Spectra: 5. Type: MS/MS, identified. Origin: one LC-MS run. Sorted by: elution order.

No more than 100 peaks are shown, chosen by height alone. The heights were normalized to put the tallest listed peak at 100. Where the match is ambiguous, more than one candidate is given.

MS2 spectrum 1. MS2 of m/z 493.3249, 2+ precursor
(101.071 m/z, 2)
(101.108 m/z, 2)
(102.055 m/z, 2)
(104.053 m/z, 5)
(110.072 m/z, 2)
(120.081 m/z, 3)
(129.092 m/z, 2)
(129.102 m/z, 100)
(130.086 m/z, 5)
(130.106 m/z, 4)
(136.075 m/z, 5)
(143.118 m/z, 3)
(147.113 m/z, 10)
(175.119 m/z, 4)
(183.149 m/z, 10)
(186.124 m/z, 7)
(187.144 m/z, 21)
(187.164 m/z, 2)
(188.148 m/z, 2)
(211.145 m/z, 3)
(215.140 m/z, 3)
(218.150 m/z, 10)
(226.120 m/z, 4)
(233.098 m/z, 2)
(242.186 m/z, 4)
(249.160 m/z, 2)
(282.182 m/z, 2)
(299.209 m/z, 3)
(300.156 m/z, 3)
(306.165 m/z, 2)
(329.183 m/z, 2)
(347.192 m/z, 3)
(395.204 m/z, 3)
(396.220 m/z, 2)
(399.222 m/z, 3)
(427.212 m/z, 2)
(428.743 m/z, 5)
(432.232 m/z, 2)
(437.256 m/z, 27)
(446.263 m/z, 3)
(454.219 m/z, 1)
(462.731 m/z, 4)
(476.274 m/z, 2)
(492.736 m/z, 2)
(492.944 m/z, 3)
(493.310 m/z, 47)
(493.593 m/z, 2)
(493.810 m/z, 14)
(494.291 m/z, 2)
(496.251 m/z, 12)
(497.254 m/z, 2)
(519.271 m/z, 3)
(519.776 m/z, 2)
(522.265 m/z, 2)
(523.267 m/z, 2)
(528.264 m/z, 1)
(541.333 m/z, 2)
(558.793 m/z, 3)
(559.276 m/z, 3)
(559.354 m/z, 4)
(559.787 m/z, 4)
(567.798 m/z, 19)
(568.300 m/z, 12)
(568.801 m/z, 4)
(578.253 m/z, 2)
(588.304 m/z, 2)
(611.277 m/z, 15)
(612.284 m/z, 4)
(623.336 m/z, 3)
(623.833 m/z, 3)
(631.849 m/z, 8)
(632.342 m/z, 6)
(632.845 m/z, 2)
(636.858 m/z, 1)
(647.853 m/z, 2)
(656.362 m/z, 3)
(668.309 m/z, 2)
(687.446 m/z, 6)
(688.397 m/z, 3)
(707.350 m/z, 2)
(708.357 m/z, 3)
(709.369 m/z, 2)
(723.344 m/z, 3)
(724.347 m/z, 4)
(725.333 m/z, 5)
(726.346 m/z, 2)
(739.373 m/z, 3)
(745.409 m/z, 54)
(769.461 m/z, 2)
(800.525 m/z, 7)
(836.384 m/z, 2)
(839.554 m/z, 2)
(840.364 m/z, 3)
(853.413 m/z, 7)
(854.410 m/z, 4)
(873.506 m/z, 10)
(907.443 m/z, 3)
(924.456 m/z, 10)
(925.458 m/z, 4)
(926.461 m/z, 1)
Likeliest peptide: GKIKVELAK (prob. 0.90)
Ion assignments: 101.11 is immonium K; 102.06 is immonium E; 129.10 is y1-H2O; 130.09 is y1-NH3; 130.11 is y1-H2O M+1; 147.11 is y1; 186.12 is b2; 218.15 is y2; 282.18 is b3-NH3; 299.21 is b3; 541.33 is y5-H2O; 687.45 is y6; 800.53 is y7
Probable second peptide in the scan: IKGELVEAK (2+), giving 242.19 is b2; 347.19 is y3; 446.26 is y4; 745.41 is y7; 873.51 is y8

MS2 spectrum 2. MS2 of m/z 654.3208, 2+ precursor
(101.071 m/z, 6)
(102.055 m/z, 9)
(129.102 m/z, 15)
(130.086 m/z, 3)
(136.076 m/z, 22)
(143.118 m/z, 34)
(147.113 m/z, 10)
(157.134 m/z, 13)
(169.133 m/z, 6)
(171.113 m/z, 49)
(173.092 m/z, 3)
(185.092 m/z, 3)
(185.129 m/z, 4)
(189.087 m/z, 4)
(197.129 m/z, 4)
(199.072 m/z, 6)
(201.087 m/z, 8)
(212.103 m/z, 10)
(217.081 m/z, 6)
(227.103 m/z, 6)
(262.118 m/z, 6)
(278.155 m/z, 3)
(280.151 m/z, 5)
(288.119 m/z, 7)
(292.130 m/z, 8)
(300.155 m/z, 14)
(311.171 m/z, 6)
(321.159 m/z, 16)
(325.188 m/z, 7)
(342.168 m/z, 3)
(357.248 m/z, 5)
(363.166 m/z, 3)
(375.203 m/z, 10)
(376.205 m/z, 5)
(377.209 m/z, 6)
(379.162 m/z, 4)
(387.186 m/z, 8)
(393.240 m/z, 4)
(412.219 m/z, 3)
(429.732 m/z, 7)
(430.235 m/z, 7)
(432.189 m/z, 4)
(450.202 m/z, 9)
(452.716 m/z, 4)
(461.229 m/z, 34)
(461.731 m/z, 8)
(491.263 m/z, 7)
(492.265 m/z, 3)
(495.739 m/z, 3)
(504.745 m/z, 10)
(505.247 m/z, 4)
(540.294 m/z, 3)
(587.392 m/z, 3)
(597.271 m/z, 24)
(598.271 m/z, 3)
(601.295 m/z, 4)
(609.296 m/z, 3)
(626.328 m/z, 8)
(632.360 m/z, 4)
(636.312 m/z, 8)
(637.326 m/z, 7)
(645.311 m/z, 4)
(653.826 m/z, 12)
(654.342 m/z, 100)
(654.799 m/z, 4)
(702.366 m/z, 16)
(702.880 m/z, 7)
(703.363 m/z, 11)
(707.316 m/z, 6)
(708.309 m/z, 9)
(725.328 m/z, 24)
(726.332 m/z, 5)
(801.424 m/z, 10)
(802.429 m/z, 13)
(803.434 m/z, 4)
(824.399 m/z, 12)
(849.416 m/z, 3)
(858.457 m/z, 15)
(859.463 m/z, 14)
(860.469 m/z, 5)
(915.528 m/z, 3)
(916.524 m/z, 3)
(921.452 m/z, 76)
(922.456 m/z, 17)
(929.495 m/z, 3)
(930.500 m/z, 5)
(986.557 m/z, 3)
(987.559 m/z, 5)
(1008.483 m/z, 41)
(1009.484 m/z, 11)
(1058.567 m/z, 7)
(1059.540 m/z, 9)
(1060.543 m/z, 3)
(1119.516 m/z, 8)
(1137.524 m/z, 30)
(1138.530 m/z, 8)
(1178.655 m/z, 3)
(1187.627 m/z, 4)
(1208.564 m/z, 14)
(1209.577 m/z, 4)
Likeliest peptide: VAESPVQFEC[+71.0371]K (prob. 0.90)
Ion assignments: 101.07 is immonium Q; 102.06 is immonium E; 129.10 is y1-H2O; 130.09 is y1-NH3; 143.12 is a2; 147.11 is y1; 169.13 is int. PV-CO; 171.11 is b2; 173.09 is int. AE-CO; 185.09 is int. SP; 189.09 is int. ES-CO; 197.13 is int. PV; 199.07 is int. ES-H2O; 201.09 is int. AE; 217.08 is int. ES; 288.12 is int. AES; 300.16 is b3; 321.16 is y2; 325.19 is int. PVQ; 363.17 is y5^2; 375.20 is int. VQF; 376.21 is int. VQF M+1; 387.19 is b4; 412.22 is int. SPVQ; 432.19 is y3-H2O; 450.20 is y3; 452.72 is y7-NH3^2; 461.23 is y7^2; 461.73 is y7^2 M+1; 495.74 is y8-H2O^2; 504.75 is y8^2; 505.25 is y8^2 M+1; 597.27 is y4; 598.27 is y4 M+1; 601.30 is int. PVQFE; 645.31 is parent-H2O^2; 707.32 is y5-H2O; 708.31 is y5-NH3; 725.33 is y5; 726.33 is y5 M+1; 824.40 is y6; 921.45 is y7; 922.46 is y7 M+1; 1008.48 is y8; 1009.48 is y8 M+1; 1119.52 is y9-H2O; 1137.52 is y9; 1138.53 is y9 M+1; 1208.56 is y10; 1209.58 is y10 M+1

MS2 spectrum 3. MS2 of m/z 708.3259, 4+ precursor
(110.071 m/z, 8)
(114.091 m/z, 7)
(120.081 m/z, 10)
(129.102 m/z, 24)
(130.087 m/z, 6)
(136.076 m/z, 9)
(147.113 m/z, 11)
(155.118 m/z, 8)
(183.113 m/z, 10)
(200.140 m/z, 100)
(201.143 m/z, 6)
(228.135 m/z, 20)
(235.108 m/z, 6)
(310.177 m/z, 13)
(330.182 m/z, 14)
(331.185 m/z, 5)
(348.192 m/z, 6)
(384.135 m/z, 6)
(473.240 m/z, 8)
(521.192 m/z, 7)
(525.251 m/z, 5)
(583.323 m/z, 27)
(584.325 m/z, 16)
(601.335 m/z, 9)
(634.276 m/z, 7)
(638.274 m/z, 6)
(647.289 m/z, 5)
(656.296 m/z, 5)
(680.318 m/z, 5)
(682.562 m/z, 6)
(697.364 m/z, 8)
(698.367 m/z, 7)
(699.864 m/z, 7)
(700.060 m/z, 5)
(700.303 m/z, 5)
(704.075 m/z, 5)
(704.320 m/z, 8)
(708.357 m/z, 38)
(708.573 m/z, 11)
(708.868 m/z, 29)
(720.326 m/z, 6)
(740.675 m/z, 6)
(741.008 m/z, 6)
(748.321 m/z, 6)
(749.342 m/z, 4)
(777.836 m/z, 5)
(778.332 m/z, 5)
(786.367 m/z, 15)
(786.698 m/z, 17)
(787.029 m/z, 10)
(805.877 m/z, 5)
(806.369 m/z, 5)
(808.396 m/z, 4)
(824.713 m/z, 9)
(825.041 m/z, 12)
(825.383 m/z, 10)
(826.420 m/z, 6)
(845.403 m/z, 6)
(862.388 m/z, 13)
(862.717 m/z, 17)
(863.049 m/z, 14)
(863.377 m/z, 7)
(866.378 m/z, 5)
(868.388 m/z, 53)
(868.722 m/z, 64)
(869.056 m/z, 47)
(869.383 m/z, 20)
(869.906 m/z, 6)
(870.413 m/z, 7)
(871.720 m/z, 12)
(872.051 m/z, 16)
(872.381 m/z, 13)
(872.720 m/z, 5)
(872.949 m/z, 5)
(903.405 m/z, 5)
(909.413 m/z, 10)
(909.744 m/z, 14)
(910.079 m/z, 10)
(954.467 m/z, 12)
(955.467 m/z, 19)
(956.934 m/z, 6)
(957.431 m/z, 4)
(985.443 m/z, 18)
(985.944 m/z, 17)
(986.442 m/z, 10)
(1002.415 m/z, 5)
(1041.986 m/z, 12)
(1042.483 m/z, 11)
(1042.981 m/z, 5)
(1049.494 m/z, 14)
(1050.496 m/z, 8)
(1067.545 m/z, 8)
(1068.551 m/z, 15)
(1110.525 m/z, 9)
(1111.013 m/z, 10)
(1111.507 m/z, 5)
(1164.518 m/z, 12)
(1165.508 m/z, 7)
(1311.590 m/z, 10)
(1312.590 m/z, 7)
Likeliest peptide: NIMDHHLGC[+71.0371]GANGKFDGFEDKYYK (prob. 0.90)
Ion assignments: 110.07 is immonium H; 120.08 is immonium F; 129.10 is y1-H2O; 130.09 is y1-NH3; 136.08 is immonium Y; 147.11 is y1; 200.14 is a2; 201.14 is a2 M+1; 228.14 is b2; 310.18 is y2; 384.14 is int. MDH; 473.24 is y3; 521.19 is int. MDHH; 525.25 is y8^2; 601.34 is y4; 647.29 is y10-H2O^2; 656.30 is y10^2; 704.08 is parent-NH3^4; 704.32 is parent-NH3^4 M+1; 720.33 is a6; 740.68 is y19^3; 741.01 is y19^3 M+1; 748.32 is b6; 786.37 is y20^3; 786.70 is y20^3 M+1; 787.03 is y20^3 M+2; 805.88 is y13^2; 824.71 is y21^3; 825.04 is y21^3 M+1; 845.40 is y6; 868.39 is y22^3; 868.72 is y22^3 M+1; 869.06 is y22^3 M+2; 869.38 is y22^3 M+3; 869.91 is y15^2; 870.41 is y15^2 M+1; 956.93 is y16^2; 957.43 is y16^2 M+1; 985.44 is y17^2; 985.94 is y17^2 M+1; 986.44 is y17^2 M+2; 1041.99 is y18^2; 1042.48 is y18^2 M+1; 1042.98 is y18^2 M+2; 1049.49 is y8; 1050.50 is y8 M+1; 1110.53 is y19^2; 1164.52 is y9; 1311.59 is y10; 1312.59 is y10 M+1
Probable second peptide in the scan: FSIIEQNPPAGNK (2+), giving 235.11 is b2; 348.19 is b3; 583.32 is y6; 697.36 is y7; 954.47 is y9; 1067.55 is y10

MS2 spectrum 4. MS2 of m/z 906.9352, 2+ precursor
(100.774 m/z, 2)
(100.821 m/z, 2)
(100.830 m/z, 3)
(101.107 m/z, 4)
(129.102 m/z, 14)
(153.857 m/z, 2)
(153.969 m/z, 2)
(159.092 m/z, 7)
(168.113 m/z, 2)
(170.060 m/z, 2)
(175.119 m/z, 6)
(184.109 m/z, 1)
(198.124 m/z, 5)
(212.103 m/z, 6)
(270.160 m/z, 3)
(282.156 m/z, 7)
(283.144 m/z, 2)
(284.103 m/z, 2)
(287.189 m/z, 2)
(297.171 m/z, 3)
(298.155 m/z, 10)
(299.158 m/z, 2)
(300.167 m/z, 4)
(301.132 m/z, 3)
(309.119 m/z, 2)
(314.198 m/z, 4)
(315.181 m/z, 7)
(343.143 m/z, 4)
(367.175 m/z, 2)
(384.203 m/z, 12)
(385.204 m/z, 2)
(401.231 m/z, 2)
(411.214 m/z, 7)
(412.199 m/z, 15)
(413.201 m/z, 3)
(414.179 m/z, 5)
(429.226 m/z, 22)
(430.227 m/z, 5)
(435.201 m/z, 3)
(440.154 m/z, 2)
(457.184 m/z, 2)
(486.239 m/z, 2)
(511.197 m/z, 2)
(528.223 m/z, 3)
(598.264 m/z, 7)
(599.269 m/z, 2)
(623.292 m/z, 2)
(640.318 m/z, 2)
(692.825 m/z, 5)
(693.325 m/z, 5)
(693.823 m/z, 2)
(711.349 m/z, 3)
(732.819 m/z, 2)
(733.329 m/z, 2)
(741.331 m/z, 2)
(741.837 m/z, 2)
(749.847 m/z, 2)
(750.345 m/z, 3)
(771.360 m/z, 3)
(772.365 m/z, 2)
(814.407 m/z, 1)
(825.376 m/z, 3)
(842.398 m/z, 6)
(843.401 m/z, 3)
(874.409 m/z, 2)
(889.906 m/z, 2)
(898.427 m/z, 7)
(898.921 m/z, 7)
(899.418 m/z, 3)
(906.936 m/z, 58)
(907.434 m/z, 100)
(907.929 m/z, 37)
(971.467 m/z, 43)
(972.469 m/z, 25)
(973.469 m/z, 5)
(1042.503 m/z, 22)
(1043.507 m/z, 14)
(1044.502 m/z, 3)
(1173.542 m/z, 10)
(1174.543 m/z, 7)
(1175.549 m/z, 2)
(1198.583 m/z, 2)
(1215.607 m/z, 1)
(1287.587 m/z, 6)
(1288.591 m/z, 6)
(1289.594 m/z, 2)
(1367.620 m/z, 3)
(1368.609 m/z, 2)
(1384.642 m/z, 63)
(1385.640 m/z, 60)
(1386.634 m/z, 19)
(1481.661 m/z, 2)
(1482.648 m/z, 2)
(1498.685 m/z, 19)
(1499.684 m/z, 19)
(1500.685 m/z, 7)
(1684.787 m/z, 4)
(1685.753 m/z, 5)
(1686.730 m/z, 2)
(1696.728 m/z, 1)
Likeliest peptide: KWNPNMAPYIYMER (prob. 0.99)
Ion assignments: 101.11 is a1; 159.09 is immonium W; 175.12 is y1; 184.11 is int. NP-CO; 212.10 is int. NP; 287.19 is a2; 297.17 is b2-H2O; 298.16 is b2-NH3; 299.16 is b2-NH3 M+1; 301.13 is int. WN; 315.18 is b2; 343.14 is int. PNM; 401.23 is a3; 411.21 is b3-H2O; 412.20 is b3-NH3; 413.20 is b3-NH3 M+1; 414.18 is int. PNMA; 429.23 is b3; 430.23 is b3 M+1; 435.20 is y3; 457.18 is int. NPNM; 486.24 is y7^2; 598.26 is y4; 599.27 is y4 M+1; 623.29 is b5-NH3; 640.32 is b5; 692.83 is y11^2; 693.33 is y11^2 M+1; 693.82 is y11^2 M+2; 711.35 is y5; 741.33 is y12-NH3^2; 741.84 is y12-NH3^2 M+1; 749.85 is y12^2; 750.35 is y12^2 M+1; 771.36 is b6; 772.37 is b6 M+1; 814.41 is a7; 825.38 is b7-NH3; 842.40 is b7; 843.40 is b7 M+1; 874.41 is y6; 898.43 is parent-NH3^2; 898.92 is parent-NH3^2 M+1; 899.42 is parent-NH3^2 M+2; 906.94 is parent^2; 907.43 is parent^2 M+1; 907.93 is parent^2 M+2; 971.47 is y7; 972.47 is y7 M+1; 973.47 is y7 M+2; 1042.50 is y8; 1043.51 is y8 M+1; 1044.50 is y8 M+2; 1173.54 is y9; 1174.54 is y9 M+1; 1175.55 is y9 M+2; 1198.58 is b10-NH3; 1215.61 is b10; 1287.59 is y10; 1288.59 is y10 M+1; 1289.59 is y10 M+2; 1367.62 is y11-NH3; 1384.64 is y11; 1385.64 is y11 M+1; 1386.63 is y11 M+2; 1481.66 is y12-NH3; 1498.69 is y12; 1499.68 is y12 M+1; 1500.69 is y12 M+2

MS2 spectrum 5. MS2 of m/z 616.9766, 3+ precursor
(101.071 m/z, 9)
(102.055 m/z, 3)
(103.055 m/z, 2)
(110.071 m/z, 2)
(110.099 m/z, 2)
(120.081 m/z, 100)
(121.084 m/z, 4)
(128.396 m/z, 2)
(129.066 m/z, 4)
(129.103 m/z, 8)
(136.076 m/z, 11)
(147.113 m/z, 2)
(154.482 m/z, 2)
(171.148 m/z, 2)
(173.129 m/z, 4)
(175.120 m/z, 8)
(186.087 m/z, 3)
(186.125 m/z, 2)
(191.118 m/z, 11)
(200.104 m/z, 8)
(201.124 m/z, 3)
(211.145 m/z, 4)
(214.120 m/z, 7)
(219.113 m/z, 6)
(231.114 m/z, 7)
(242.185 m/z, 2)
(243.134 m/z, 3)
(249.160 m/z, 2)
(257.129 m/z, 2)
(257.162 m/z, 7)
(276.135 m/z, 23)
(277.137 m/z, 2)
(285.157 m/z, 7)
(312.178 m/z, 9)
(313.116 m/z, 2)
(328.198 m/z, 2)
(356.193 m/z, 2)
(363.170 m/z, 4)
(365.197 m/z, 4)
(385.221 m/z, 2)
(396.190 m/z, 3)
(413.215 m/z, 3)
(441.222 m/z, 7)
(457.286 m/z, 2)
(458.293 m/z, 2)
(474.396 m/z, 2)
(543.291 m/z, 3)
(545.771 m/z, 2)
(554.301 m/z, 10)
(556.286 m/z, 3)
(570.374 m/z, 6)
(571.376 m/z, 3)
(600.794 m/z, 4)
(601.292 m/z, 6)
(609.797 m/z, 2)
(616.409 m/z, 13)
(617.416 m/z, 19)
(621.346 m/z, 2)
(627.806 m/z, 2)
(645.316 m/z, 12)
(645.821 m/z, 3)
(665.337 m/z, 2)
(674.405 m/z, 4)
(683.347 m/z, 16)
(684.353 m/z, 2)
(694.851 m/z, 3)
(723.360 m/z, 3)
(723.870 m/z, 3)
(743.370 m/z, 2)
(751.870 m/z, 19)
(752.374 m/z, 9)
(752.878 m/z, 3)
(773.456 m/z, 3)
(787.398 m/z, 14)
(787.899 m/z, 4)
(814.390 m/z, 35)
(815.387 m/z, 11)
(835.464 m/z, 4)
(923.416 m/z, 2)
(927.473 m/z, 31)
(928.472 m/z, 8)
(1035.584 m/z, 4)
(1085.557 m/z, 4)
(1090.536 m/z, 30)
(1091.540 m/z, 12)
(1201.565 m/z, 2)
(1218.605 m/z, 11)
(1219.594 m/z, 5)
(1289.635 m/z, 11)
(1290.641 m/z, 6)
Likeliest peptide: GAFAGGVAQYLMEIEHR (prob. 0.99)
Ion assignments: 101.07 is a2; 102.06 is immonium E; 110.07 is immonium H; 120.08 is immonium F; 121.08 is immonium F M+1; 129.07 is b2; 136.08 is immonium Y; 175.12 is y1; 186.09 is int. AGG; 191.12 is int. AF-CO; 200.10 is int. AQ; 214.12 is int. GGV; 219.11 is int. AF; 243.13 is int. EI; 276.14 is b3; 277.14 is b3 M+1; 285.16 is int. AGGV; 312.18 is y2; 356.19 is int. GVAQ; 363.17 is int. AQY; 441.22 is y3; 545.77 is y8^2; 554.30 is y4; 600.79 is y9-H2O^2; 601.29 is y9-NH3^2; 609.80 is y9^2; 645.32 is y10^2; 645.82 is y10^2 M+1; 665.34 is y5-H2O; 683.35 is y5; 684.35 is y5 M+1; 694.85 is y11^2; 723.36 is y12^2; 743.37 is y13-NH3^2; 751.87 is y13^2; 752.37 is y13^2 M+1; 752.88 is y13^2 M+2; 787.40 is y14^2; 787.90 is y14^2 M+1; 814.39 is y6; 815.39 is y6 M+1; 927.47 is y7; 928.47 is y7 M+1; 1090.54 is y8; 1091.54 is y8 M+1; 1201.57 is y9-NH3; 1218.61 is y9; 1289.64 is y10; 1290.64 is y10 M+1

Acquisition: Species in the dataset: Cellulophaga lytica and Pseudosulfitobacter pseudonitzschiae. Experimental condition: material: cells from agar colonies; medium: RMAR agar (1.2% agar). Protein digestion was performed with trypsin. Fragmentation was carried out by HCD, with Orbitrap Exploris 480 as the instrument.